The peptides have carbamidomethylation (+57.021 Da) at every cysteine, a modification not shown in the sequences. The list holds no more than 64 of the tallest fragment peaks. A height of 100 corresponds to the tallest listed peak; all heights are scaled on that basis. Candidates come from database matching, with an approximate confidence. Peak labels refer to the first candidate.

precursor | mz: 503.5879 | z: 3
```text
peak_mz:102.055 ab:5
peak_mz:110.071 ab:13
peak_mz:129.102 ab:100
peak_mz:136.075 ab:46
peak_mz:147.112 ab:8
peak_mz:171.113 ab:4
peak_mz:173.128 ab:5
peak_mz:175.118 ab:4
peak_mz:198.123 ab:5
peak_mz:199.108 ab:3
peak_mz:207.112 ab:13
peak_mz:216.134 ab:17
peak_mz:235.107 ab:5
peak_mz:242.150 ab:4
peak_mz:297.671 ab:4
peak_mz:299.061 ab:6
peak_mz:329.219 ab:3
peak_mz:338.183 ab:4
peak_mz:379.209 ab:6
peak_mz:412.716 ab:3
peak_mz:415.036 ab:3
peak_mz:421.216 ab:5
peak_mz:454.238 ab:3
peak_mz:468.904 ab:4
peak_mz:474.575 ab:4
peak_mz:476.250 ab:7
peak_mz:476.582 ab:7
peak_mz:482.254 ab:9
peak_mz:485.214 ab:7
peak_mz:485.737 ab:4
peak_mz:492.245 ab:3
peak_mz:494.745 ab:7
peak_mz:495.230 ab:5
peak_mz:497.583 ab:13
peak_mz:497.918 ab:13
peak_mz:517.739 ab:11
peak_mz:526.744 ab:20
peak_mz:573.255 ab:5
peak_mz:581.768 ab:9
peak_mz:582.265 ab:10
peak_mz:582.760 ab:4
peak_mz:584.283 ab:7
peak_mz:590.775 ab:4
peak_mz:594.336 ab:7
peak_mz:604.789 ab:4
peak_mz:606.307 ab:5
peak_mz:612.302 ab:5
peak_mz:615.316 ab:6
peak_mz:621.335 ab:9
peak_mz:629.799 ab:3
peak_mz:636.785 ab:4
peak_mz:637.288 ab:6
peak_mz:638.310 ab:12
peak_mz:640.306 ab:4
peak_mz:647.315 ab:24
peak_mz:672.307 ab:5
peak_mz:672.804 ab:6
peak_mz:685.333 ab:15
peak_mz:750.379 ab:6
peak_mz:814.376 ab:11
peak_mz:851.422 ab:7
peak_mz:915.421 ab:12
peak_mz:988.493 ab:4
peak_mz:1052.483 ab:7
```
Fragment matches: {"175.118": "y1", "338.183": "y2", "485.214": "y3", "584.283": "y4", "685.333": "y5", "814.376": "y6", "915.421": "y7", "1052.483": "y8", "526.744": "y8²⁺", "590.775": "y9²⁺", "647.315": "y10²⁺", "474.575": "y11³⁺", "216.134": "b2", "329.219": "b3", "594.336": "b5", "297.671": "b5²⁺", "412.716": "b7²⁺", "421.216": "y3-CH4SO", "621.335": "y5-CH4SO", "750.379": "y6-CH4SO", "851.422": "y7-CH4SO", "494.745": "y8-CH4SO²⁺", "517.739": "y8-H2O²⁺", "581.768": "y9-H2O²⁺", "582.265": "y9-NH3²⁺", "615.316": "y10-CH4SO²⁺", "638.310": "y10-H2O²⁺", "198.123": "b2-H2O", "199.108": "b2-NH3", "454.238": "b8-H2O²⁺", "482.254": "p-CH4SO³⁺", "497.583": "p-H2O³⁺", "497.918": "p-NH3³⁺", "242.150": "int(IQ)", "379.209": "int(IQH)", "102.055": "imm(E)", "110.071": "imm(H)", "136.075": "imm(Y)"}
Candidates, best first:
* SKIQHTETVM[+15.9949]YR 99%
Formula: C64H105N19O21S; Precursor mass error: -2.3 ppm; Share of listed intensity explained: 61%; Bonds covered: 11 of 11; From protein: Uroporphyrinogen-III synthase (DW712_23340, A0A3E4IJI4); Residues: 152-163; Taxon: Bacteroides intestinalis; Precursor neutral mass: 1507.742 Da

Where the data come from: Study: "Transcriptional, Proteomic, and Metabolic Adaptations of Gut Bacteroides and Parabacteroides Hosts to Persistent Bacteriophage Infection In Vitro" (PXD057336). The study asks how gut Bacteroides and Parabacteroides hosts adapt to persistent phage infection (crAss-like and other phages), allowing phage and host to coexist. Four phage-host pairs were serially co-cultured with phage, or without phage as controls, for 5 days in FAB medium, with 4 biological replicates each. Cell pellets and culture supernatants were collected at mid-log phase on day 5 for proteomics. Proteins were digested with trypsin. Measured on Orbitrap Exploris 480 (HCD).